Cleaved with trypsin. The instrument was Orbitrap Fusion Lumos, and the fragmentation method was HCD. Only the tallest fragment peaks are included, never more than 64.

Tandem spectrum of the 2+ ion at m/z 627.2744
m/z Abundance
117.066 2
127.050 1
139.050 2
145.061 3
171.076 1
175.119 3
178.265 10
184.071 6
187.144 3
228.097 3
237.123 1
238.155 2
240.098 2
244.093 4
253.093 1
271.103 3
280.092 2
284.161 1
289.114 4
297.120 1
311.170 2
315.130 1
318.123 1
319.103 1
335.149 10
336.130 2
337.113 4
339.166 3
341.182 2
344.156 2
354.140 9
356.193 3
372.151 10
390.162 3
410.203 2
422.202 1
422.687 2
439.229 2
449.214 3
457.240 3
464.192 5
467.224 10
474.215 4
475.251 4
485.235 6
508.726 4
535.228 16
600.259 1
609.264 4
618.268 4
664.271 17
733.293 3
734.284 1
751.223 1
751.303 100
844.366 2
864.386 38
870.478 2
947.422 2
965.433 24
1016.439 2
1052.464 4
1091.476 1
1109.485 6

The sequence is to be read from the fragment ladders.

The precursor ion at m/z 627.2744 carries charge 2+, so its neutral mass is 1252.534 Da.

y series from the C-terminal end, starting value H2O + H+ (19.018):
y1 175.119: +156.101 = R
y2 335.149: +160.030 = C(+57.02)
y3 464.192: +129.043 = E
y4 535.228: +71.036 = A
y5 664.271: +129.043 = E
y6 751.303: +87.032 = S
y7 864.386: +113.083 = L/I
y8 965.433: +101.047 = T
y9 1052.464: +87.031 = S
y10 1109.485: +57.021 = G
Interval from the last y ion to the full peptide (MH+): 144.06 = a gap, perhaps G + S

Series: b; read from: N-terminus; start: a proton (1.007):
b2 145.061: +144.054 = a gap, perhaps G + S
b4 289.114: +144.053 = a gap, perhaps G + S
b5 390.162: +101.048 = T

What the steps support is [144.054 Da]GSTLSEAEC(+57.02)R; they leave the rest open. Any L could be I.

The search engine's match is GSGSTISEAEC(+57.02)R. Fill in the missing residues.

The gap of 144.054 is GS, calculated 144.053.
The peptide's calculated mass is 1252.535 Da.

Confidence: firm
Fragment assignments:
* 117.066 = a2
* 127.050 = b2-H2O
* 145.061 = b2
* 175.119 = y1
* 184.071 = b3-H2O
* 271.103 = b4-H2O
* 289.114 = b4
* 318.123 = y2-NH3
* 335.149 = y2
* 372.151 = b5-H2O
* 390.162 = b5
* 464.192 = y3
* 474.215 = y8-H2O(2+)
* 485.235 = b6-H2O
* 535.228 = y4
* 618.268 = prec-H2O(2+)
* 664.271 = y5
* 733.293 = y6-H2O
* 751.303 = y6
* 864.386 = y7
* 947.422 = y8-H2O
* 965.433 = y8
* 1052.464 = y9
* 1091.476 = y10-H2O
* 1109.485 = y10